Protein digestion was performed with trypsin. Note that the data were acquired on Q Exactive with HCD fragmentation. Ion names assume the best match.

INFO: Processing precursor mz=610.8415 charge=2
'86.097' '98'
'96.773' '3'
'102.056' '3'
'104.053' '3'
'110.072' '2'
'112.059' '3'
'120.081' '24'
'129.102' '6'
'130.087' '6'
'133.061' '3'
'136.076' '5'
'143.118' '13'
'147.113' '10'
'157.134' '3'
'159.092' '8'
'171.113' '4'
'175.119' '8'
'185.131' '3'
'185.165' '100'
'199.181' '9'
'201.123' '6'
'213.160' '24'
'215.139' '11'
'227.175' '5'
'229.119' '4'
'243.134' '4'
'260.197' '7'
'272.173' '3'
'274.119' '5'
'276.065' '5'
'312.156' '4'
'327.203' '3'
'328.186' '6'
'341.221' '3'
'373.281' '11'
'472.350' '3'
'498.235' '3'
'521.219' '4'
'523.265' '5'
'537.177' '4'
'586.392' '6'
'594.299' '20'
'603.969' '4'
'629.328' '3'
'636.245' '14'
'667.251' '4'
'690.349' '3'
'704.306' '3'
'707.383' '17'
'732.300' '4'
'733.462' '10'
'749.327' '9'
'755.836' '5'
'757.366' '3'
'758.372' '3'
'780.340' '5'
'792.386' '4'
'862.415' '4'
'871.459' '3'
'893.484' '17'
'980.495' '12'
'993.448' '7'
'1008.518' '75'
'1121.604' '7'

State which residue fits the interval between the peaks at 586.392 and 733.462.
The peaks are 147.070 apart, matching phenylalanine (F) with residue mass 147.068.

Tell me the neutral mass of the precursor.
1219.668 Da [(m/z − 1.00728) × 2].

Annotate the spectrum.
147.11: y1 +K
260.20: y2 +L
373.28: y3 +L
472.35: y4 +V
586.39: y5 +N
733.46: y6 +F
893.48: y7 +C[Carbamidomethyl]
1008.52: y8 +D
1121.60: y9 +I
213.16: b2 +VI
328.19: b3 +D
749.33: b6 +C[Carbamidomethyl]FN
129.10: y1-H2O
130.09: y1-NH3
732.30: b6-NH3
185.17: a2
199.18: internal-LL-CO
201.12: internal-ID-CO
227.18: internal-LL
229.12: internal-ID
276.07: internal-DC[Carbamidomethyl]
327.20: internal-NVL
521.22: internal-C[Carbamidomethyl]FNV
537.18: internal-DC[Carbamidomethyl]FN
86.10: immonium L/I
120.08: immonium F

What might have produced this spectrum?
VIDC[Carbamidomethyl]FNVLLK (confidence 0.99)

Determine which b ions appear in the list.
b2, b3 and b6.

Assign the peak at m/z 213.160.
The peak at m/z 213.160 comes from b2, that is, the first 2 residues (VI), charge 1+.

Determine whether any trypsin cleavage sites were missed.
No.